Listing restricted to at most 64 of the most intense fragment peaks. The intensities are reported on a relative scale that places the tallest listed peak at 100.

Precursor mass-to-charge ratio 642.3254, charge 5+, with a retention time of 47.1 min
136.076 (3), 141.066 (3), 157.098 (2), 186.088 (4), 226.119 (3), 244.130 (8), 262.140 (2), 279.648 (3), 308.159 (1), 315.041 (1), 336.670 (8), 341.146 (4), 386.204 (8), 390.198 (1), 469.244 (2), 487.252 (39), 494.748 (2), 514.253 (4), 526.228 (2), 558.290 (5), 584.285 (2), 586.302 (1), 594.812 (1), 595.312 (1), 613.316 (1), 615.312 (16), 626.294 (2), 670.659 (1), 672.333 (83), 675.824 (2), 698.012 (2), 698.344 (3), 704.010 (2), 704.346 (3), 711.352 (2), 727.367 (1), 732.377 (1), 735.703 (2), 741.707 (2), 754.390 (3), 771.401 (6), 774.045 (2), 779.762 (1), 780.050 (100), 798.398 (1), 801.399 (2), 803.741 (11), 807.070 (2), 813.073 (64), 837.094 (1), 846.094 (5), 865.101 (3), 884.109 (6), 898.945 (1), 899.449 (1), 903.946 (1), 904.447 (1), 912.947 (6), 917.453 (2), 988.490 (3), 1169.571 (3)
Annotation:
136.076,imm Y
157.098,VG internal
186.088,GGA internal
226.119,PQ internal
244.130,y4^2
262.140,y2
279.648,y5^2
308.159,y6^2
336.670,y7^2
341.146,PQD internal
386.204,y8^2
390.198,y3
469.244,y4-H2O
487.252,y4
494.748,b8^2
514.253,PSTID internal
558.290,y5
584.285,b4
594.812,b10^2
595.312,b10^2 isotope
613.316,PSTIDV internal
615.312,y6
672.333,y7
704.010,b19^3
704.346,b19^3 isotope
727.367,b13^2
741.707,b20^3
754.390,b6
771.401,y8
780.050,b21^3
813.073,b22^3
846.094,b23^3
865.101,b24^3
884.109,b25^3
899.449,b7-H2O
903.946,b16-H2O^2
904.447,b16-H2O^2 isotope
912.947,b16^2
917.453,b7
988.490,b8
1169.571,b21^2
Sequence: RYTYLGYAVTAGHFSHPSTIDVVGGAPQDK (confident, 99%)
Calculated monoisotopic mass: 3206.5785 Da; Error: +3.8 ppm; Bond coverage: 17 of 29; Source protein: Integrin alpha-9 (ITGA9, Q13797); Order not fixed by the main ion series: R1-Y4, L5-G6, V9-T10, A11-H13, F14-H16, P17-T19, D29-K30

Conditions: The analysed material came from Homo sapiens. Digested with trypsin. The experiment used HCD for fragmentation.